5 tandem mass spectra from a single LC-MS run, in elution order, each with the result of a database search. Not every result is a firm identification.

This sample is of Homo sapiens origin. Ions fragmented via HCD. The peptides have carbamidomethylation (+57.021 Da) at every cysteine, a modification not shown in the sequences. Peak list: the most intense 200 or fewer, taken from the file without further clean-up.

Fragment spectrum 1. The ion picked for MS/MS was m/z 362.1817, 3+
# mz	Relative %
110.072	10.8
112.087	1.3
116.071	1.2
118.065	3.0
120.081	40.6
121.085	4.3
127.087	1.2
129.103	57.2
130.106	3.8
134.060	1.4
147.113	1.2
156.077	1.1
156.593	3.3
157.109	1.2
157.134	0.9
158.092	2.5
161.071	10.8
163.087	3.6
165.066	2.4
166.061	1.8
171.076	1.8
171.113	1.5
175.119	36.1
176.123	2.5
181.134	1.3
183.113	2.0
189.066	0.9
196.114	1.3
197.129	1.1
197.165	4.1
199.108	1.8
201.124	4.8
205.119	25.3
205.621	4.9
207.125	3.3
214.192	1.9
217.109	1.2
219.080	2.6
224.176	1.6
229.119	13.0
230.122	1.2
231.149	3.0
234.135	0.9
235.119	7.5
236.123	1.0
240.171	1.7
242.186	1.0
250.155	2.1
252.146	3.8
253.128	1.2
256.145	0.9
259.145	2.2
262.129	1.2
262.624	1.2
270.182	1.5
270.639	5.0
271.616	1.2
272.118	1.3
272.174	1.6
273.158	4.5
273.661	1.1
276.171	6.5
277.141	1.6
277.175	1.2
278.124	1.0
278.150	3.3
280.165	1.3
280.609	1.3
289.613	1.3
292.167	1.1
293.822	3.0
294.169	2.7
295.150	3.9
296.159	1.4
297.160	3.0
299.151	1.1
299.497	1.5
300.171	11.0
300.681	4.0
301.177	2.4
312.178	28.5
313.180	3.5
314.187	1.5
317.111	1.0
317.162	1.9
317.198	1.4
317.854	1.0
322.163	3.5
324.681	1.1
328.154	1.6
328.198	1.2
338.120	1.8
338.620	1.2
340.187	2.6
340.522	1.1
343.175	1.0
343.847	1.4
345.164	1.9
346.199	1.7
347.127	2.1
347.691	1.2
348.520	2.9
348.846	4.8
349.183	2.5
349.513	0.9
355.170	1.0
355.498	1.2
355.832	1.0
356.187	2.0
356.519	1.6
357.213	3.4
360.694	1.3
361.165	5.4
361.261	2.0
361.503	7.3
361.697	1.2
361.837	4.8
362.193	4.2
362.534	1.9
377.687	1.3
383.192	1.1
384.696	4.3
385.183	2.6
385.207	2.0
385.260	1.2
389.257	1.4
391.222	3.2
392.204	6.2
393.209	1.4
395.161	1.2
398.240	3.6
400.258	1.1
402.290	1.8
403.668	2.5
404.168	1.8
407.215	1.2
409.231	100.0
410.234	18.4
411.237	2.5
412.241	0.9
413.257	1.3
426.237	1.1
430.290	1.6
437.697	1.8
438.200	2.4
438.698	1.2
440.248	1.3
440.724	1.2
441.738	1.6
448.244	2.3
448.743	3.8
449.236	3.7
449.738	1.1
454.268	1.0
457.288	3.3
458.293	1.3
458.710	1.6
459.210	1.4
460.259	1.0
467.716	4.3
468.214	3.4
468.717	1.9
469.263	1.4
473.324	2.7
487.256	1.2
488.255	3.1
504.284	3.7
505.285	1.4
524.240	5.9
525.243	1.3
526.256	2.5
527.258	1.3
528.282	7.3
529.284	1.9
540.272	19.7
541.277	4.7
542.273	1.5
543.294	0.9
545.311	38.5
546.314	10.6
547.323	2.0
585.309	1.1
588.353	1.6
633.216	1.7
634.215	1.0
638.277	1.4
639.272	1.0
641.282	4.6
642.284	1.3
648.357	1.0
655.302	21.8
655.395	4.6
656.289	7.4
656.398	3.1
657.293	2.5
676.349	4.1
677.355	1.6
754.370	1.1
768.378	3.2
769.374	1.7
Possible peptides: {"[Carbamyl]-CILDLDHR": "speculative, 35%"}
Assignments: 110.072 -> immonium H; 112.087 -> immonium R-NH3; 156.593 -> y2²⁺; 157.109 -> y1-H2O; 158.092 -> y1-NH3; 175.119 -> y1; 176.123 -> y1 iso1; 294.169 -> y2-H2O; 295.150 -> y2-NH3; 312.178 -> y2; 313.180 -> y2 iso1; 638.277 -> y5-NH3

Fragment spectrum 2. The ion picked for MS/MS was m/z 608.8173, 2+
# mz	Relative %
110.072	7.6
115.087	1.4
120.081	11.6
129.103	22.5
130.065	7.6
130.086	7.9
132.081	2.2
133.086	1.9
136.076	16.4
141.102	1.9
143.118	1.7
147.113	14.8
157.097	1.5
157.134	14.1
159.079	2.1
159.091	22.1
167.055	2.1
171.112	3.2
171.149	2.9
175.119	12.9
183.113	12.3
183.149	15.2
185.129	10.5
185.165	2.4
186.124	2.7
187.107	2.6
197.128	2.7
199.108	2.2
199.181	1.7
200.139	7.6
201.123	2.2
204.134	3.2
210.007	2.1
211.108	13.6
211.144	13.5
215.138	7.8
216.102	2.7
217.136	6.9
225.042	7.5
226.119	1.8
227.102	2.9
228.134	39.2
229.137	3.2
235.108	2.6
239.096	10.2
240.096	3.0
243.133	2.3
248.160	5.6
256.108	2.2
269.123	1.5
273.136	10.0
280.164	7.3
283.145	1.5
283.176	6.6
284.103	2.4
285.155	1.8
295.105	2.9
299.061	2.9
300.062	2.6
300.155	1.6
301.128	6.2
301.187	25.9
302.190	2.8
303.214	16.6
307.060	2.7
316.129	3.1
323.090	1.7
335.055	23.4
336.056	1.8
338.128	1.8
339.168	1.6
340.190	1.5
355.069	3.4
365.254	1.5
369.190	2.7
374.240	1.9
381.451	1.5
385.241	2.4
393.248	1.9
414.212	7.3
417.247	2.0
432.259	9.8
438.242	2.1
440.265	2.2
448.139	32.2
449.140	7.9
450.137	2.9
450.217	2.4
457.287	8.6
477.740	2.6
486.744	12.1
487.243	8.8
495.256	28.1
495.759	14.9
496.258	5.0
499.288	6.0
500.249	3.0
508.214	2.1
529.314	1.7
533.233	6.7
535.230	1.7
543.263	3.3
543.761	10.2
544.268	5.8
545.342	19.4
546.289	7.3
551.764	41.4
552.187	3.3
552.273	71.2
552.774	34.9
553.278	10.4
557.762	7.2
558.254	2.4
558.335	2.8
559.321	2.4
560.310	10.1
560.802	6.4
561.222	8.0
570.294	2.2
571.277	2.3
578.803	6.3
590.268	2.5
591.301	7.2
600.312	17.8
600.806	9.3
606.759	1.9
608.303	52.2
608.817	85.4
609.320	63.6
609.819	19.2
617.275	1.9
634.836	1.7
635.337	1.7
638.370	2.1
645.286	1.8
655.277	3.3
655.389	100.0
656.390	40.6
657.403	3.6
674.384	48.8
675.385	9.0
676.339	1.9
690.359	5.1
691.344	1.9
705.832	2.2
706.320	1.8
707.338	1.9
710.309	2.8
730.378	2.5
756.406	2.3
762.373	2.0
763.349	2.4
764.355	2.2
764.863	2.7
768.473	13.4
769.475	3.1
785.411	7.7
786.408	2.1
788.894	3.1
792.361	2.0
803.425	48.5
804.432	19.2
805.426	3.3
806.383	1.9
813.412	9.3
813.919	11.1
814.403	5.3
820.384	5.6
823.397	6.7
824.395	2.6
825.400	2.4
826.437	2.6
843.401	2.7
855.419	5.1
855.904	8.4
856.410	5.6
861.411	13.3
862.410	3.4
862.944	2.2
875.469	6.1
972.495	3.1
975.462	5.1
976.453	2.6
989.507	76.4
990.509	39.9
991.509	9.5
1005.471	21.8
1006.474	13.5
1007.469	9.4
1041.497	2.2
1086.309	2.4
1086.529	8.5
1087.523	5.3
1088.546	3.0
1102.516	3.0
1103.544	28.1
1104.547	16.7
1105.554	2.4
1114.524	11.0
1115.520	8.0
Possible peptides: {"INWEELERK": "firm, 99%"}
Protein: Protein kinase C theta type (PRKCQ, Q04759)
Assignments: 129.103 -> y1-H2O; 130.086 -> y1-NH3; 147.113 -> y1; 159.091 -> immonium W; 200.139 -> a2; 211.108 -> b2-NH3; 215.138 -> internal-EL-CO; 228.134 -> b2; 229.137 -> b2 iso1; 243.133 -> internal-EL; 273.136 -> internal-NW-CO; 301.128 -> internal-NW; 303.214 -> y2; 316.129 -> internal-WE; 414.212 -> b3; 432.259 -> y3; 486.744 -> y7-NH3²⁺; 487.243 -> y7-NH3²⁺ iso1; 495.256 -> y7²⁺; 495.759 -> y7²⁺ iso1; 496.258 -> y7²⁺ iso2; 543.263 -> b4; 543.761 -> y8-NH3²⁺; 544.268 -> y8-NH3²⁺ iso1; 545.342 -> y4; 552.273 -> y8²⁺; 552.774 -> y8²⁺ iso1; 553.278 -> y8²⁺ iso2; 558.254 -> internal-WEEL; 600.312 -> p-NH3²⁺; 608.817 -> p²⁺; 609.320 -> p²⁺ iso1; 609.819 -> p²⁺ iso2; 655.277 -> b5-NH3; 674.384 -> y5; 675.385 -> y5 iso1; 785.411 -> y6-H2O; 786.408 -> y6-H2O iso1; 803.425 -> y6; 804.432 -> y6 iso1; 989.507 -> y7; 990.509 -> y7 iso1; 991.509 -> y7 iso2; 1086.529 -> y8-NH3; 1087.523 -> y8-NH3 iso1; 1103.544 -> y8; 1104.547 -> y8 iso1; 1105.554 -> y8 iso2

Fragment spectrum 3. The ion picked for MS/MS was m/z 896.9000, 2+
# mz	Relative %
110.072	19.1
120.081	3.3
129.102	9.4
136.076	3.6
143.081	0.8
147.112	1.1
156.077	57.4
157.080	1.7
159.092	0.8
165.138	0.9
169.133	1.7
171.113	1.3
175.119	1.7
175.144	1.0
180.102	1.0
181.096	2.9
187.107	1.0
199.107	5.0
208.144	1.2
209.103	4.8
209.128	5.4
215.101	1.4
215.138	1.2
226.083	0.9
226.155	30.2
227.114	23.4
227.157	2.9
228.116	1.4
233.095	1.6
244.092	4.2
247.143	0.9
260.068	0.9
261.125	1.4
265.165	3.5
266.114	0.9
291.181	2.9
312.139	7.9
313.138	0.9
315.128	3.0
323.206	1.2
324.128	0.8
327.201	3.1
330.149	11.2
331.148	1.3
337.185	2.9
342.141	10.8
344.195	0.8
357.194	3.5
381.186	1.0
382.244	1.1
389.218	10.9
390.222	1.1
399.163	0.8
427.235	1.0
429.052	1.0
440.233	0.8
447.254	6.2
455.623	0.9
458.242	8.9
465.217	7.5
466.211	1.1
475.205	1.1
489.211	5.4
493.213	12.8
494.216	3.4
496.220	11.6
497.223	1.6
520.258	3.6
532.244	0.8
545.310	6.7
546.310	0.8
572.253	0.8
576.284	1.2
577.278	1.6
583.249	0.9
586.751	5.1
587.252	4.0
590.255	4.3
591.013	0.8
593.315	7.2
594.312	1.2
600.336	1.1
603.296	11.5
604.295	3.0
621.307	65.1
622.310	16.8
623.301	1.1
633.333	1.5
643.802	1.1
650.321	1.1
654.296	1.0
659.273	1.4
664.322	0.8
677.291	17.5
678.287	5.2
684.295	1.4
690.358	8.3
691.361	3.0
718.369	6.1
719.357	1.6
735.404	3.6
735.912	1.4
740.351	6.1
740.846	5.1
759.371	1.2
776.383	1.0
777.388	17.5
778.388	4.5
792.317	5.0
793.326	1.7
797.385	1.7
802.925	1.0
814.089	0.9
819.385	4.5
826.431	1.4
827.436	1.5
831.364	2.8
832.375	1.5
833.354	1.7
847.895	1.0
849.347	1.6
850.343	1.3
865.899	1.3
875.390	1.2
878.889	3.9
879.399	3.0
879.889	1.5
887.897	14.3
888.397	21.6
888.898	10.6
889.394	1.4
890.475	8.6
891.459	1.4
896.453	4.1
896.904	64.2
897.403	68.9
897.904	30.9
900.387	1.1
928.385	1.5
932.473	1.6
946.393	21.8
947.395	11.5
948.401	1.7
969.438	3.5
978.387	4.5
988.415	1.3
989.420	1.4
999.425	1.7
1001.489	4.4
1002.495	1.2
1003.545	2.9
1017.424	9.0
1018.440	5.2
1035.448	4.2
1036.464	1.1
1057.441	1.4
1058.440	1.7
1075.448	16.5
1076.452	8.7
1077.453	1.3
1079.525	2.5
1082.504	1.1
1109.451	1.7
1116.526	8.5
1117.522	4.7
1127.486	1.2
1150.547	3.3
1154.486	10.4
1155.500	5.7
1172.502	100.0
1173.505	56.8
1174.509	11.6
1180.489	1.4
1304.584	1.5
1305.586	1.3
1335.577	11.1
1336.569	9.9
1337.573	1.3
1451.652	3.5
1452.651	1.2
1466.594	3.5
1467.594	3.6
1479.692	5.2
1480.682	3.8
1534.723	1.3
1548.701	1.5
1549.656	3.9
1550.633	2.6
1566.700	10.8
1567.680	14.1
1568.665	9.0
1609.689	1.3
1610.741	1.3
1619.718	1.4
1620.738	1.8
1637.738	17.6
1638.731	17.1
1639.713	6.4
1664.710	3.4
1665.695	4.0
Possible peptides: {"KPTMYPPWDSTFDAH": "firm, 99%"}
Protein: Protein kinase C theta type (PRKCQ, Q04759)
Assignments: 110.072 -> immonium H; 120.081 -> immonium F; 136.076 -> immonium Y; 156.077 -> y1; 157.080 -> y1 iso1; 159.092 -> immonium W; 171.113 -> internal-PT-CO; 181.096 -> internal-PT-H2O; 199.107 -> internal-PT; 208.144 -> b2-H2O; 209.103 -> y2-H2O; 209.128 -> b2-NH3; 226.155 -> b2; 227.114 -> y2; 227.157 -> b2 iso1; 228.116 -> y2 iso1; 233.095 -> internal-TM; 261.125 -> internal-YP; 312.139 -> internal-PTM-H2O; 324.128 -> y3-H2O; 327.201 -> b3; 330.149 -> internal-PTM; 331.148 -> internal-PTM iso1; 342.141 -> y3; 440.233 -> b4-H2O; 458.242 -> b4; 489.211 -> y4; 493.213 -> internal-PTMY; 494.216 -> internal-PTMY iso1; 496.220 -> internal-PPWD; 497.223 -> internal-PPWD iso1; 572.253 -> y5-H2O; 583.249 -> internal-PPWDS; 586.751 -> y10²⁺; 587.252 -> y10²⁺ iso1; 590.255 -> y5; 593.315 -> a5; 603.296 -> b5-H2O; 604.295 -> b5-H2O iso1; 621.307 -> b5; 622.310 -> b5 iso1; 643.802 -> b11-H2O²⁺; 659.273 -> y6-H2O; 677.291 -> y6; 684.295 -> internal-PPWDST; 718.369 -> b6; 792.317 -> y7; 793.326 -> y7 iso1; 819.385 -> b14²⁺; 887.897 -> p-H2O²⁺; 888.397 -> p-NH3²⁺; 888.898 -> p-NH3²⁺ iso1; 889.394 -> p-NH3²⁺ iso2; 896.904 -> p²⁺; 897.403 -> p²⁺ iso1; 897.904 -> p²⁺ iso2; 978.387 -> y8; 1001.489 -> b8; 1002.495 -> b8 iso1; 1057.441 -> y9-H2O; 1058.440 -> y9-H2O iso1; 1075.448 -> y9; 1076.452 -> y9 iso1; 1077.453 -> y9 iso2; 1116.526 -> b9; 1117.522 -> b9 iso1; 1154.486 -> y10-H2O; 1172.502 -> y10; 1173.505 -> y10 iso1; 1174.509 -> y10 iso2; 1304.584 -> b11; 1305.586 -> b11 iso1; 1335.577 -> y11; 1336.569 -> y11 iso1; 1337.573 -> y11 iso2; 1451.652 -> b12; 1452.651 -> b12 iso1; 1466.594 -> y12; 1467.594 -> y12 iso1; 1548.701 -> b13-H2O; 1549.656 -> b13-NH3; 1566.700 -> b13; 1567.680 -> y13; 1619.718 -> b14-H2O; 1620.738 -> b14-NH3; 1637.738 -> b14; 1638.731 -> b14 iso1; 1664.710 -> y14

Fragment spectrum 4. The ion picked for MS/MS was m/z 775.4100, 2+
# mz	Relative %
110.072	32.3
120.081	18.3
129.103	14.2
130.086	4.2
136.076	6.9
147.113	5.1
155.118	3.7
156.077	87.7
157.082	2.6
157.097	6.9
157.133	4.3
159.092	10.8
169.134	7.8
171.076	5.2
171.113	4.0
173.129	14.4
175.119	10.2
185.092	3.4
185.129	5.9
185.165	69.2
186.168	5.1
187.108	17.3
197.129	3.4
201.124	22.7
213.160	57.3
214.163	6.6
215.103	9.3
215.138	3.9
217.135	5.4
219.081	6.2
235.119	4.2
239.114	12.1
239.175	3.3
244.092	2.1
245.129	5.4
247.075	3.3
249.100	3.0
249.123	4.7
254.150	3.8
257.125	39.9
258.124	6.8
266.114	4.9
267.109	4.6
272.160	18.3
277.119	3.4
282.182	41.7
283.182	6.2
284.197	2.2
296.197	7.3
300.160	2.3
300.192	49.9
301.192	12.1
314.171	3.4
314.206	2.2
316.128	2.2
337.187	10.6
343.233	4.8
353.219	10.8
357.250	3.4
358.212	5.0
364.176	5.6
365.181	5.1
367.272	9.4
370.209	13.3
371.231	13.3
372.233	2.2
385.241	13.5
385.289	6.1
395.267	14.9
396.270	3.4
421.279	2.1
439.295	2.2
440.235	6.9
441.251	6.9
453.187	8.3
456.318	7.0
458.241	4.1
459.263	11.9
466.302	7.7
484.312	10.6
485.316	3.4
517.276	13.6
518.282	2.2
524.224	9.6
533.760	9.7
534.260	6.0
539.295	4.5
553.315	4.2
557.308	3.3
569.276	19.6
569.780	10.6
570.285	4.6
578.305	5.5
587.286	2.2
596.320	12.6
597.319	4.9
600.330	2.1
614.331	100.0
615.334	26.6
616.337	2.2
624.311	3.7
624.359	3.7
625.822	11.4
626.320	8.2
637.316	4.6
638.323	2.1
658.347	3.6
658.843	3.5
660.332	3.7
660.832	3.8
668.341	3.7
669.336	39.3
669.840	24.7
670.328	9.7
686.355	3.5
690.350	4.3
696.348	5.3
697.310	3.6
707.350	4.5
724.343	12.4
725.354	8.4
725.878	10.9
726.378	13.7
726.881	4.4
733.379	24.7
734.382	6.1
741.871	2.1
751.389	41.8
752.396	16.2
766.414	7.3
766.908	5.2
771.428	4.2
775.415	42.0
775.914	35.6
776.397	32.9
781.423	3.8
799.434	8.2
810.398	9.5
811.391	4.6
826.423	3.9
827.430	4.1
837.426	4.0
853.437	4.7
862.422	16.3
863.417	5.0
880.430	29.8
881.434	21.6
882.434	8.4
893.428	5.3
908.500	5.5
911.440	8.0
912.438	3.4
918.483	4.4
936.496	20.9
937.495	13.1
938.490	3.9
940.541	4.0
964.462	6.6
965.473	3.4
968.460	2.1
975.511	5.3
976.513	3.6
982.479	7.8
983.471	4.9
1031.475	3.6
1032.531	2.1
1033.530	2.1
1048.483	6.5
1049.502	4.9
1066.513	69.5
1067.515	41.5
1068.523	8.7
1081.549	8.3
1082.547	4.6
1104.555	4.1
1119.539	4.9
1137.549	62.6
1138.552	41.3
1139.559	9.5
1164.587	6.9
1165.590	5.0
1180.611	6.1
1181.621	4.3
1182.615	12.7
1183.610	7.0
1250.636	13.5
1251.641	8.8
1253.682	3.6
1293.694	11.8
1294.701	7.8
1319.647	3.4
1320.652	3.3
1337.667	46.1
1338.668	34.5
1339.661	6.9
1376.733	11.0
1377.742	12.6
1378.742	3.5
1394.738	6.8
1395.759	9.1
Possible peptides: {"VLSLAWEHPFLTH": "firm, 99%"}
Protein: Protein kinase C theta type (PRKCQ, Q04759)
Assignments: 110.072 -> immonium H; 120.081 -> immonium F; 156.077 -> y1; 157.082 -> y1 iso1; 157.133 -> internal-LA-CO; 159.092 -> immonium W; 173.129 -> internal-LS-CO; 185.129 -> internal-LA; 185.165 -> a2; 186.168 -> a2 iso1; 197.129 -> internal-LT-H2O; 201.124 -> internal-LS; 213.160 -> b2; 214.163 -> b2 iso1; 215.138 -> internal-LT; 217.135 -> internal-PF-CO; 235.119 -> internal-HP; 239.114 -> y2-H2O; 245.129 -> internal-PF; 249.100 -> internal-EH-H2O; 254.150 -> internal-SLA-H2O; 257.125 -> y2; 258.124 -> internal-AW; 267.109 -> internal-EH; 272.160 -> internal-SLA; 282.182 -> b3-H2O; 283.182 -> b3-H2O iso1; 296.197 -> internal-LSL-H2O; 300.192 -> b3; 301.192 -> b3 iso1; 314.206 -> internal-LSL; 316.128 -> internal-WE; 358.212 -> internal-PFL; 370.209 -> y3; 395.267 -> b4-H2O; 396.270 -> b4-H2O iso1; 453.187 -> internal-WEH; 456.318 -> a5; 458.241 -> internal-SLAW; 459.263 -> internal-PFLT; 466.302 -> b5-H2O; 484.312 -> b5; 485.316 -> b5 iso1; 517.276 -> y4; 518.282 -> y4 iso1; 524.224 -> internal-AWEH; 533.760 -> y8²⁺; 534.260 -> y8²⁺ iso1; 569.276 -> y9²⁺; 569.780 -> y9²⁺ iso1; 570.285 -> y9²⁺ iso2; 596.320 -> y5-H2O; 597.319 -> y5-H2O iso1; 614.331 -> y5; 615.334 -> y5 iso1; 616.337 -> y5 iso2; 625.822 -> y10²⁺; 626.320 -> y10²⁺ iso1; 660.332 -> y11-H2O²⁺; 660.832 -> y11-H2O²⁺ iso1; 669.336 -> y11²⁺; 669.840 -> y11²⁺ iso1; 725.878 -> y12²⁺; 726.378 -> y12²⁺ iso1; 726.881 -> y12²⁺ iso2; 733.379 -> y6-H2O; 734.382 -> y6-H2O iso1; 751.389 -> y6; 752.396 -> y6 iso1; 766.414 -> p-H2O²⁺; 775.415 -> p²⁺; 775.914 -> p²⁺ iso1; 781.423 -> b7-H2O; 799.434 -> b7; 862.422 -> y7-H2O; 880.430 -> y7; 881.434 -> y7 iso1; 882.434 -> y7 iso2; 908.500 -> a8; 918.483 -> b8-H2O; 936.496 -> b8; 937.495 -> b8 iso1; 1066.513 -> y8; 1067.515 -> y8 iso1; 1068.523 -> y8 iso2; 1119.539 -> y9-H2O; 1137.549 -> y9; 1138.552 -> y9 iso1; 1139.559 -> y9 iso2; 1180.611 -> b10; 1181.621 -> b10 iso1; 1250.636 -> y10; 1251.641 -> y10 iso1; 1293.694 -> b11; 1294.701 -> b11 iso1; 1319.647 -> y11-H2O; 1320.652 -> y11-H2O iso1; 1337.667 -> y11; 1338.668 -> y11 iso1; 1339.661 -> y11 iso2; 1376.733 -> b12-H2O; 1377.742 -> b12-H2O iso1; 1378.742 -> b12-H2O iso2; 1394.738 -> b12

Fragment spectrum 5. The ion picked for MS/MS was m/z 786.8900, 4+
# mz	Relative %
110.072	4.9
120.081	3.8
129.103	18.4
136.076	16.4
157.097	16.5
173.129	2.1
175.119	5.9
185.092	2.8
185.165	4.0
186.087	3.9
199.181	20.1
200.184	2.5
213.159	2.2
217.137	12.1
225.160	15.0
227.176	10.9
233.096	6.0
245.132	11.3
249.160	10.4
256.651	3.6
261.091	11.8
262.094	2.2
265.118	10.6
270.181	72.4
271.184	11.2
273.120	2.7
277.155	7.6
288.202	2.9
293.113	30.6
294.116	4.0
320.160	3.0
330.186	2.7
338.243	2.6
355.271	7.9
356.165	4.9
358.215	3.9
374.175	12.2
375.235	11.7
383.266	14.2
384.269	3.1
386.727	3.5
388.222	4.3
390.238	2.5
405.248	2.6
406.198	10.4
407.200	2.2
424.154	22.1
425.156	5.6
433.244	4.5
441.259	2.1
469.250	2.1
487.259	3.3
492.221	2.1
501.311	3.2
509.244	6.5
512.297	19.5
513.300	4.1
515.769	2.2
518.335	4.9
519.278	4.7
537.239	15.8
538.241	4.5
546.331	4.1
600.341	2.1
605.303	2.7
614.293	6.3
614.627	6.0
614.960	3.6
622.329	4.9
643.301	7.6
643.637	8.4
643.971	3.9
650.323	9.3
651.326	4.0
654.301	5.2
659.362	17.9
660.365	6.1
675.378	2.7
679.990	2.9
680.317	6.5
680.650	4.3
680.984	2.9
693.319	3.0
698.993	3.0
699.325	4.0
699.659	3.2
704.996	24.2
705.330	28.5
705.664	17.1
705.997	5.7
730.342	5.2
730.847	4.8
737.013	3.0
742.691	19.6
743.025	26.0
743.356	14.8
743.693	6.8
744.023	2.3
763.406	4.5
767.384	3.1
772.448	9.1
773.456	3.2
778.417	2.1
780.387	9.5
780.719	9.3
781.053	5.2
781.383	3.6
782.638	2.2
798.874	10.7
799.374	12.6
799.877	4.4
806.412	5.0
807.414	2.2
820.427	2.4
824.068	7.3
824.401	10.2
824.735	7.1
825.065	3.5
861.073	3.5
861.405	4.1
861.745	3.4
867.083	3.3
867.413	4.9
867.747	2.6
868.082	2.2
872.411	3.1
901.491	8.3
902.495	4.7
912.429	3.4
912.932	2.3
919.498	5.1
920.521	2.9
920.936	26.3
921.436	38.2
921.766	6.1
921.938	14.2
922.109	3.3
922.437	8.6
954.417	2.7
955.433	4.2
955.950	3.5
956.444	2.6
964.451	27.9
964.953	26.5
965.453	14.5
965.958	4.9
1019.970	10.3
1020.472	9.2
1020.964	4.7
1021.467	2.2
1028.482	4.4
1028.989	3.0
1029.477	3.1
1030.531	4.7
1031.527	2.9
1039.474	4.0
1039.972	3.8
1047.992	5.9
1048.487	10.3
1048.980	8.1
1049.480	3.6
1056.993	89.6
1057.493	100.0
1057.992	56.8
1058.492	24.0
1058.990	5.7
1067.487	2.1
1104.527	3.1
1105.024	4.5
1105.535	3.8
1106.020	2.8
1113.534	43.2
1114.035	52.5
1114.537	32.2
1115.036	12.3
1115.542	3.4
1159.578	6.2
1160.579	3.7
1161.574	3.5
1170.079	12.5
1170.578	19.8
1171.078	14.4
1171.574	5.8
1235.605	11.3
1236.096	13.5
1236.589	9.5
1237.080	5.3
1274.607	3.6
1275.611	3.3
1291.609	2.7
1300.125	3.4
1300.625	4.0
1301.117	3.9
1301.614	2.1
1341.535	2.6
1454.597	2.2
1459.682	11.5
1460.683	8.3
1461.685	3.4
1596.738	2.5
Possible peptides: {"GVLLYEMLIGQSPFHGQDEEELFHSIR": "firm, 99%"}
Protein: Protein kinase C theta type (PRKCQ, Q04759)
Assignments: 110.072 -> immonium H; 120.081 -> immonium F; 129.103 -> a2; 136.076 -> immonium Y; 157.097 -> b2; 175.119 -> y1; 185.092 -> internal-SP; 185.165 -> internal-VL-CO; 186.087 -> internal-GQ; 199.181 -> internal-LL-CO; 200.184 -> internal-LL-CO iso1; 213.159 -> internal-VL; 217.137 -> internal-ML-CO; 227.176 -> internal-LL; 233.096 -> internal-EM-CO; 245.132 -> internal-ML; 249.160 -> internal-LY-CO; 256.651 -> y4²⁺; 261.091 -> internal-EM; 262.094 -> internal-EM iso1; 265.118 -> internal-YE-CO; 270.181 -> b3; 271.184 -> b3 iso1; 273.120 -> internal-GQS; 277.155 -> internal-LY; 288.202 -> y2; 293.113 -> internal-YE; 294.116 -> internal-YE iso1; 330.186 -> y5²⁺; 355.271 -> a4; 356.165 -> internal-EML-H2O; 358.215 -> internal-MLI; 374.175 -> internal-EML; 375.235 -> y3; 383.266 -> b4; 384.269 -> b4 iso1; 386.727 -> y6²⁺; 390.238 -> internal-LLY; 406.198 -> internal-LYE; 407.200 -> internal-LYE iso1; 424.154 -> internal-YEM; 425.156 -> internal-YEM iso1; 487.259 -> internal-EMLI; 512.297 -> y4; 513.300 -> y4 iso1; 515.769 -> y8²⁺; 518.335 -> a5; 519.278 -> internal-LLYE; 537.239 -> internal-LYEM; 538.241 -> internal-LYEM iso1; 546.331 -> b5; 614.293 -> y15³⁺; 614.627 -> y15³⁺ iso1; 614.960 -> y15³⁺ iso2; 643.301 -> y16³⁺; 643.637 -> y16³⁺ iso1; 643.971 -> y16³⁺ iso2; 659.362 -> y5; 660.365 -> y5 iso1; 675.378 -> b6; 693.319 -> y11-NH3²⁺; 704.996 -> y18³⁺; 705.330 -> y18³⁺ iso1; 705.664 -> y18³⁺ iso2; 705.997 -> y18³⁺ iso3; 730.342 -> y12²⁺; 730.847 -> y12²⁺ iso1; 742.691 -> y19³⁺; 743.025 -> y19³⁺ iso1; 743.356 -> y19³⁺ iso2; 743.693 -> y19³⁺ iso3; 772.448 -> y6; 773.456 -> y6 iso1; 778.417 -> a7; 780.387 -> y20³⁺; 780.719 -> y20³⁺ iso1; 781.053 -> y20³⁺ iso2; 781.383 -> y20³⁺ iso3; 782.638 -> p-NH3⁴⁺; 798.874 -> y13²⁺; 799.374 -> y13²⁺ iso1; 799.877 -> y13²⁺ iso2; 806.412 -> b7; 807.414 -> b7 iso1; 824.068 -> y21³⁺; 824.401 -> y21³⁺ iso1; 824.735 -> y21³⁺ iso2; 825.065 -> y21³⁺ iso3; 867.083 -> y22³⁺; 867.413 -> y22³⁺ iso1; 867.747 -> y22³⁺ iso2; 868.082 -> y22³⁺ iso3; 872.411 -> y14²⁺; 901.491 -> y7; 902.495 -> y7 iso1; 912.429 -> y15-NH3²⁺; 912.932 -> y15-NH3²⁺ iso1; 919.498 -> b8; 920.936 -> y15²⁺; 921.436 -> y23³⁺; 921.766 -> y23³⁺ iso1; 964.451 -> y16²⁺; 964.953 -> y16²⁺ iso1; 965.453 -> y16²⁺ iso2; 965.958 -> y16²⁺ iso3; 1019.970 -> y17-NH3²⁺; 1020.472 -> y17-NH3²⁺ iso1; 1020.964 -> y17-NH3²⁺ iso2; 1021.467 -> y17-NH3²⁺ iso3; 1028.482 -> y17²⁺; 1028.989 -> y17²⁺ iso1; 1030.531 -> y8; 1031.527 -> y8 iso1; 1047.992 -> y18-H2O²⁺; 1048.487 -> y18-NH3²⁺; 1048.980 -> y18-NH3²⁺ iso1; 1049.480 -> y18-NH3²⁺ iso2; 1056.993 -> y18²⁺; 1057.493 -> y18²⁺ iso1; 1057.992 -> y18²⁺ iso2; 1058.492 -> y18²⁺ iso3; 1104.527 -> y19-H2O²⁺; 1105.024 -> y19-H2O²⁺ iso1; 1105.535 -> y19-H2O²⁺ iso2; 1113.534 -> y19²⁺; 1114.035 -> y19²⁺ iso1; 1114.537 -> y19²⁺ iso2; 1115.036 -> y19²⁺ iso3; 1159.578 -> y9; 1160.579 -> y9 iso1; 1161.574 -> y9 iso2; 1170.079 -> y20²⁺; 1170.578 -> y20²⁺ iso1; 1171.078 -> y20²⁺ iso2; 1171.574 -> y20²⁺ iso3; 1235.605 -> y21²⁺; 1236.096 -> y21²⁺ iso1; 1236.589 -> y21²⁺ iso2; 1274.607 -> y10; 1275.611 -> y10 iso1; 1291.609 -> y22-NH3²⁺; 1300.125 -> y22²⁺; 1300.625 -> y22²⁺ iso1; 1301.117 -> y22²⁺ iso2; 1301.614 -> y22²⁺ iso3; 1459.682 -> y12; 1460.683 -> y12 iso1; 1461.685 -> y12 iso2; 1596.738 -> y13